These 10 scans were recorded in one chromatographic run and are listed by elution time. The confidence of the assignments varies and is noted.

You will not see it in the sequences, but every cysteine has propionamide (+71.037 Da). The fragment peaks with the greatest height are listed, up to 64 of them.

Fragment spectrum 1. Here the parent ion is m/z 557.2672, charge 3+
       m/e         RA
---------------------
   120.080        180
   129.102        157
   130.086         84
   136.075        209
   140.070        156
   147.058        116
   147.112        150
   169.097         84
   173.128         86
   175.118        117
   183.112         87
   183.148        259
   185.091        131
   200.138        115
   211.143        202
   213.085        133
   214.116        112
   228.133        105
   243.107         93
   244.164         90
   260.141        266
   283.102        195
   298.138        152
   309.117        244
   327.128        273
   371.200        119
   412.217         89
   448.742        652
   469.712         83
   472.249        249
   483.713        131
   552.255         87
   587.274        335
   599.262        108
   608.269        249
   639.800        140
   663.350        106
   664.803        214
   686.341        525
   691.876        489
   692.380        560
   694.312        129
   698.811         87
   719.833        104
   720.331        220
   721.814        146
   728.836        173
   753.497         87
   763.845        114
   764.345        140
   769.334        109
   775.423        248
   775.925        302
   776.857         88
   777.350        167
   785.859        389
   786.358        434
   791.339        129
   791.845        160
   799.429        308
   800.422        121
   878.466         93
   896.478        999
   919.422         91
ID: VNQIGSVTEAIQACK, carrying a calcium ion in place of two protons (+37.947 Da) at an undetermined site
Assignment confidence: 30%
Close rivals: none found
Assignments: y(1)-H2O = 129.102 | y(1)-NH3 = 130.086 | y(1) = 147.112 | b(2) = 214.116 | y(11)-H2O 2+ = 599.262 | y(11) 2+ = 608.269 | y(12) 2+ = 664.803 | y(13)-H2O 2+ = 719.833 | y(13)-NH3 2+ = 720.331 | y(13) 2+ = 728.836 | y(14)-H2O 2+ = 776.857 | y(14)-NH3 2+ = 777.350 | y(14) 2+ = 785.859 | y(14) 2+ M+1 = 786.358 | b(8) = 799.429

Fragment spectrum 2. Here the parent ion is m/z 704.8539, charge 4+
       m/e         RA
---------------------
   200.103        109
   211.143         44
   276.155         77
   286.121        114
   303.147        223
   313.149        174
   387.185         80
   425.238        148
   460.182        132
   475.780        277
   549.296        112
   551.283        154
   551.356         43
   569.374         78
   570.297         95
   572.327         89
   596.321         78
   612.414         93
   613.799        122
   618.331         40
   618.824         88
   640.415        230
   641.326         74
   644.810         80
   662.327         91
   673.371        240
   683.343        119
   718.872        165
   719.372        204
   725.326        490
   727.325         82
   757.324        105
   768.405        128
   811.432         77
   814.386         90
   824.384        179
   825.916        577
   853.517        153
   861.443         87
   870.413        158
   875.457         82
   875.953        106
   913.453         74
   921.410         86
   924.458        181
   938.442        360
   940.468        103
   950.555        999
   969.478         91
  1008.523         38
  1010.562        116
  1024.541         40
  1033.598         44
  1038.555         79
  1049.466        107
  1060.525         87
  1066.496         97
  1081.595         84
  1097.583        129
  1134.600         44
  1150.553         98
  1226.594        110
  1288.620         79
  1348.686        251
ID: CKPVNTFVHEPLVDVQNVCFQEK isolated at M+1
Assignment confidence: 99%
Close rivals: none found
Assignments: y(2) = 276.155 | b(2)-NH3 = 286.121 | b(2) = 303.147 | y(3)-NH3 = 387.185 | int. PLVD = 425.238 | y(4) = 551.283 | b(10) 2+ = 613.799 | b(11) 2+ = 662.327 | b(12) 2+ = 718.872 | b(12) 2+ M+1 = 719.372 | y(5) = 725.326 | b(13) 2+ = 768.405 | y(6) = 824.384 | b(14) 2+ = 825.916 | b(15) 2+ = 875.457 | b(15) 2+ M+1 = 875.953 | y(7)-NH3 = 921.410 | y(7) = 938.442 | y(16)-NH3 2+ = 969.478 | y(8)-NH3 = 1049.466 | y(8) = 1066.496 | y(19)-NH3 2+ = 1150.553 | b(10) = 1226.594

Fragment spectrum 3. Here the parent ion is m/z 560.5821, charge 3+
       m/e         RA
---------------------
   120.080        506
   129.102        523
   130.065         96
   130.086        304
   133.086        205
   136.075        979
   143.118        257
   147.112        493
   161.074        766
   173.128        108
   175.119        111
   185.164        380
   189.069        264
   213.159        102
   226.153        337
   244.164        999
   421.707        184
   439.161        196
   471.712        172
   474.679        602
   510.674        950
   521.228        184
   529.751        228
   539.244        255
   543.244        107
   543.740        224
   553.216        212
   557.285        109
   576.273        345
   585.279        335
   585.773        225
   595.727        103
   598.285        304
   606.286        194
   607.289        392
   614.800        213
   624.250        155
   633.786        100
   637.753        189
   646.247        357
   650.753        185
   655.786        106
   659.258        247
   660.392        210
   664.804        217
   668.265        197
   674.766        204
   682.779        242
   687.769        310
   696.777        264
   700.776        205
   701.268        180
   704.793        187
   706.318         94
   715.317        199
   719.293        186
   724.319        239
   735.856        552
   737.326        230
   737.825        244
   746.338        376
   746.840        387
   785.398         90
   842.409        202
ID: GMYDGPVFDLTTTPK with a calcium ion in place of two protons (+37.947 Da) (unlocalised)
Assignment confidence: 40%
Close rivals: none found
Assignments: Imm-F = 120.080 | y(1)-H2O = 129.102 | y(1)-NH3 = 130.086 | Imm-Y = 136.075 | y(1) = 147.112 | a(2) = 161.074 | b(2) = 189.069 | y(2)-H2O = 226.153 | y(2) = 244.164 | y(8)-H2O 2+ = 471.712 | y(11)-H2O 2+ = 598.285 | y(11) 2+ = 607.289 | y(6) = 660.392 | y(12) 2+ = 664.804 | y(13)-H2O 2+ = 737.326 | y(13)-NH3 2+ = 737.825 | y(13) 2+ = 746.338 | y(13) 2+ M+1 = 746.840

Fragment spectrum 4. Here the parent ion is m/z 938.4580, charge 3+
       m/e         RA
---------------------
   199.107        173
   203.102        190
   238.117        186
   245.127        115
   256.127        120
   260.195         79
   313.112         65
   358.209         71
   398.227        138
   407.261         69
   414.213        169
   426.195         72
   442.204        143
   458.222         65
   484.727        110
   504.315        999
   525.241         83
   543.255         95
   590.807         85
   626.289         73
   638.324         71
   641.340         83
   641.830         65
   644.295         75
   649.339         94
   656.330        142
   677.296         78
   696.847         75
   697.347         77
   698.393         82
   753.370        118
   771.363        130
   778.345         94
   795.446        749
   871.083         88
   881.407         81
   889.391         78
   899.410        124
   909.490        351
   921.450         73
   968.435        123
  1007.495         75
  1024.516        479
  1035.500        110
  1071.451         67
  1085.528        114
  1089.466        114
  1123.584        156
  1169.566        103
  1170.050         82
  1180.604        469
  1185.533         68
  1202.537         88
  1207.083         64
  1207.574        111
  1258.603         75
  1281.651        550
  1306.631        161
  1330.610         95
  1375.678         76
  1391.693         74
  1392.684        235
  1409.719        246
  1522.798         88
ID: no reliable match

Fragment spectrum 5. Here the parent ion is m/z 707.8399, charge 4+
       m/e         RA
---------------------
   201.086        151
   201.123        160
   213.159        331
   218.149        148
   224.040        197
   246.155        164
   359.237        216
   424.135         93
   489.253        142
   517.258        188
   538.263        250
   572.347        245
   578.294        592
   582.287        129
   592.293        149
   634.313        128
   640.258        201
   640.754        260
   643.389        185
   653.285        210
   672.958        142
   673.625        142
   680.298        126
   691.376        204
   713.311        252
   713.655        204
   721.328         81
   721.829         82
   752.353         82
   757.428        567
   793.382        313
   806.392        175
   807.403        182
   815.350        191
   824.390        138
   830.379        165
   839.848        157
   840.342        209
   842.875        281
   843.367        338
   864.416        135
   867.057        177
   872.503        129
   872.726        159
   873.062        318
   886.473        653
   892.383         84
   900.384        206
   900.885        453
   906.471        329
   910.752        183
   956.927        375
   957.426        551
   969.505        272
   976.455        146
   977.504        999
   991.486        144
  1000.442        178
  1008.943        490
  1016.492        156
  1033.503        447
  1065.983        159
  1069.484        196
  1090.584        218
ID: VLEDNKLPGAICSLTCGGADIGTAMAK with a potassium ion in place of a proton (+37.956 Da) (unlocalised)
Assignment confidence: 40%
Close rivals: none found
Assignments: y(2)-NH3 = 201.123 | b(2) = 213.159 | y(2) = 218.149 | b(10) 2+ = 538.263 | y(6) = 578.294 | y(7) = 691.376 | y(25) 3+ = 872.726 | y(25) 3+ M+1 = 873.062 | b(18) 2+ = 976.455 | y(11) = 991.486 | b(20) 2+ = 1069.484

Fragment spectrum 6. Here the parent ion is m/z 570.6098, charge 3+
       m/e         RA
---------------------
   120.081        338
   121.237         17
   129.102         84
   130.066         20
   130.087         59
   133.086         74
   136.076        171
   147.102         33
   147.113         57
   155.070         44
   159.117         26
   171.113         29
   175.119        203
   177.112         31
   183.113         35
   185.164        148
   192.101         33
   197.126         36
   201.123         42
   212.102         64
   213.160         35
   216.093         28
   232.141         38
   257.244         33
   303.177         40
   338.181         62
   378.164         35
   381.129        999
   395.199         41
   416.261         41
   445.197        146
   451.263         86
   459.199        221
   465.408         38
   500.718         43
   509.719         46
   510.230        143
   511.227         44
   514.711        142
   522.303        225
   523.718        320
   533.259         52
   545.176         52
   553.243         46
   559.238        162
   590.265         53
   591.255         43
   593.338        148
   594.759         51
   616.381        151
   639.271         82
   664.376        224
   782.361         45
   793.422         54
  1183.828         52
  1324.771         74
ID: none found

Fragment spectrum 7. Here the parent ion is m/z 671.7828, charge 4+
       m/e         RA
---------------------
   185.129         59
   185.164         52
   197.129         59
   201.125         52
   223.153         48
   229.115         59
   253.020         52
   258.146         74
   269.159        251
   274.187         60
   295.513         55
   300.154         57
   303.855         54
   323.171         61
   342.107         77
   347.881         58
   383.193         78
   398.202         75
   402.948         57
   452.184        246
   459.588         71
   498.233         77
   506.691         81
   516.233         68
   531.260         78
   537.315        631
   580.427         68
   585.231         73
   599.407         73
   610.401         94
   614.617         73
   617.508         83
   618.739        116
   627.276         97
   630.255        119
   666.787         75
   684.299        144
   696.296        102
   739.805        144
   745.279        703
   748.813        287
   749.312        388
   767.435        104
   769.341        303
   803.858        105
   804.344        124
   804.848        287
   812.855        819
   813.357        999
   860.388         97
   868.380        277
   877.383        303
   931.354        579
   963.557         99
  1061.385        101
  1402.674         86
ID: KPDCDDWESGLNAMECALHLEK + a calcium ion in place of two protons (+37.947 Da) (site open)
Assignment confidence: 40%
Close rivals: none found
Assignments: y(2)-H2O = 258.146 | b(3)-H2O = 323.171 | y(10) 2+ = 627.276 | b(5) = 630.255 | y(11) 2+ = 684.299 | b(6) = 745.279 | y(13) 2+ = 769.341 | y(14)-H2O 2+ = 803.858 | y(14)-NH3 2+ = 804.344 | y(14) 2+ = 812.855 | y(14) 2+ M+1 = 813.357 | y(15)-H2O 2+ = 868.380 | y(15) 2+ = 877.383 | b(7) = 931.354

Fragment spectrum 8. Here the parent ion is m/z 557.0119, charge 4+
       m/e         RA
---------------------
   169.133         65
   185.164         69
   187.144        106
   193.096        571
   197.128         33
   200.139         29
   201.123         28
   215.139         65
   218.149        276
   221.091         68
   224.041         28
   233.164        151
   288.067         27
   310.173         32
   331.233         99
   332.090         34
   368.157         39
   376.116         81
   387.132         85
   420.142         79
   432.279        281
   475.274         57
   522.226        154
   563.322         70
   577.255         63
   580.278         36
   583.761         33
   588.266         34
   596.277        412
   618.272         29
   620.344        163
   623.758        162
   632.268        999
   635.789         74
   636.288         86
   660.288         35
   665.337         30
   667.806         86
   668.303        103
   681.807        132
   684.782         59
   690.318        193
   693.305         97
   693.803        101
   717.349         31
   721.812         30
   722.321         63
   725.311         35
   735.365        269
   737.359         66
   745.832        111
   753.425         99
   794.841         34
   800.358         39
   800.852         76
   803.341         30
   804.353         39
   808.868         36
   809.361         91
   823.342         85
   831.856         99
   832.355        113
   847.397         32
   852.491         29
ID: GYFIQPTVFGDVQDGMTIAK with a calcium ion in place of two protons (+37.947 Da) (unlocalised)
Assignment confidence: 90%
Close rivals: none found
Assignments: a(2) = 193.096 | y(2)-H2O = 200.139 | y(2)-NH3 = 201.123 | y(2) = 218.149 | b(2) = 221.091 | y(3) = 331.233 | b(3) = 368.157 | y(4) = 432.279 | y(5) = 563.322 | y(6) = 620.344 | y(12) 2+ = 660.288 | y(7)-H2O = 717.349 | y(7) = 735.365 | y(15)-NH3 2+ = 800.358 | y(15) 2+ = 808.868

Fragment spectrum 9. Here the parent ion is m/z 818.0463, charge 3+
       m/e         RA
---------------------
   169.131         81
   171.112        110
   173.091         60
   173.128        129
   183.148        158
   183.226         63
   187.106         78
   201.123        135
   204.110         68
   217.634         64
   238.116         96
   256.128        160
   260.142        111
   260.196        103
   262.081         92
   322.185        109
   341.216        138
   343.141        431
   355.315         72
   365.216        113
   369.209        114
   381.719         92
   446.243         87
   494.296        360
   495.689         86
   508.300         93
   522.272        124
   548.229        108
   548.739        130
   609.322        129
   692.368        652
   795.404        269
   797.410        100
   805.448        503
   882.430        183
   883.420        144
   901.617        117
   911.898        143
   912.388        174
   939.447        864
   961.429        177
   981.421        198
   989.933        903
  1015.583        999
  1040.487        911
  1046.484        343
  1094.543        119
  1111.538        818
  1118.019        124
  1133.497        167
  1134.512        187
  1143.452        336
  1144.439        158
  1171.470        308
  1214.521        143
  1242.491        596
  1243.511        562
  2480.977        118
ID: VSCLGVTDDGMAVATGSWDSFLK and a sodium ion in place of a proton (+21.982 Da), position not fixed by the fragments
Assignment confidence: 90%
Close rivals: none found
Assignments: int. LG = 171.112 | int. AT = 173.091 | int. VT-CO = 173.128 | b(2) = 187.106 | int. VT = 201.123 | y(2) = 260.196 | b(3)-H2O = 343.141 | y(4) = 494.296 | y(5) = 609.322 | y(6) = 795.404 | y(7) = 882.430 | y(17) 2+ = 911.898 | y(8) = 939.447 | y(18) 2+ = 961.429 | y(19)-NH3 2+ = 981.421 | y(19) 2+ = 989.933 | y(9) = 1040.487 | y(20) 2+ = 1046.484 | y(10) = 1111.538 | y(21) 2+ = 1133.497 | b(11) = 1171.470 | b(12) = 1242.491

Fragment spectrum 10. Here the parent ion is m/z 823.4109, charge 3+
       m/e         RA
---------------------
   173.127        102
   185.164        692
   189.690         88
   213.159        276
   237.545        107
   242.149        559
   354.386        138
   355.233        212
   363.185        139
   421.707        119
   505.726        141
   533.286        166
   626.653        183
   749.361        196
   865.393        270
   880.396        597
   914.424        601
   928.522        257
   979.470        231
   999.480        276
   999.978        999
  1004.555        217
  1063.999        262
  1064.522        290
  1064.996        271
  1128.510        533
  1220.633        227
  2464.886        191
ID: LVEEGIVSPSDLDLVMSEGLGMR with a sodium ion in place of a proton (+21.982 Da); the site is not settled
Assignment confidence: 40%
Close rivals: none found
Assignments: a(2) = 185.164 | b(2) = 213.159 | y(3) = 363.185 | y(5) = 533.286 | y(7) = 749.361 | y(8) = 880.396 | y(17) 2+ = 914.424 | y(9) = 979.470 | y(19) 2+ = 999.480 | y(20) 2+ = 1063.999 | y(21) 2+ = 1128.510

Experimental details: The sample is from Homo sapiens. The sample: material: brain tissue, Brodmann area 39; extract: sarkosyl-insoluble fraction; clinical group: Pick's disease. Cleavage enzyme: trypsin. Note that the data were acquired on Q Exactive HF with HCD fragmentation.